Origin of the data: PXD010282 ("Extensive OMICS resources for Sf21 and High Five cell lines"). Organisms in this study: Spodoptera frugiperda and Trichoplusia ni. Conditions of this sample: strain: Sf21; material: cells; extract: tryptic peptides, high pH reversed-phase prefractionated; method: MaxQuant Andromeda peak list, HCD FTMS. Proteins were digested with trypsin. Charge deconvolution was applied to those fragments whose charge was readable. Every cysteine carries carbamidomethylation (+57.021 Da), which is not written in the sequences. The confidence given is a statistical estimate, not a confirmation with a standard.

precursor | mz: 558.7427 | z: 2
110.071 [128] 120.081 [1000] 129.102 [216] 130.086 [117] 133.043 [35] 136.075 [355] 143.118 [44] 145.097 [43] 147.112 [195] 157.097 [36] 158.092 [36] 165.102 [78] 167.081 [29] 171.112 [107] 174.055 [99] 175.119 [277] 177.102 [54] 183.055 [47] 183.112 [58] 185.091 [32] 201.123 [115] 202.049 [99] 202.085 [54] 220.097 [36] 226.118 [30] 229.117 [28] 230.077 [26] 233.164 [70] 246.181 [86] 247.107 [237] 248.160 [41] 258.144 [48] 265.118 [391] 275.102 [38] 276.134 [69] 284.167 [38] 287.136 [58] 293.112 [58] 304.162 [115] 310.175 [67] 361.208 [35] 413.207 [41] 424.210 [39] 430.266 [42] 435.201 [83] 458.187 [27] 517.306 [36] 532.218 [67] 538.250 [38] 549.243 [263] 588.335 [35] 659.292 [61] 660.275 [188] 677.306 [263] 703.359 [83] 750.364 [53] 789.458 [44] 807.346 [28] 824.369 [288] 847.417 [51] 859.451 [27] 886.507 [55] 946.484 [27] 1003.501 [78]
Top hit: EYFQNMER
Match confidence: secure
Other possibilities: none close
Modified residues: none; Elemental formula: C48H69N13O16S; Theoretical neutral mass: 1115.4706 Da; Explained intensity: 55%; Bonds covered: 6 of 7; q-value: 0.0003; Taxon: Spodoptera frugiperda; Precursor neutral mass: 1115.471 Da
Peak assignments:
immonium F	120.081
a2	265.118
immonium Y	136.075
y6	824.369
y1	175.119
y5	677.306
y4	549.243
y5-NH3	660.275
y2	304.162
y3	435.201
int(FQ)	276.134
y4-NH3	532.218
y5-H2O	659.292
y2-NH3	287.136
b2	293.112
b2-H2O	275.102
y1-NH3	158.092
y6-NH3	807.346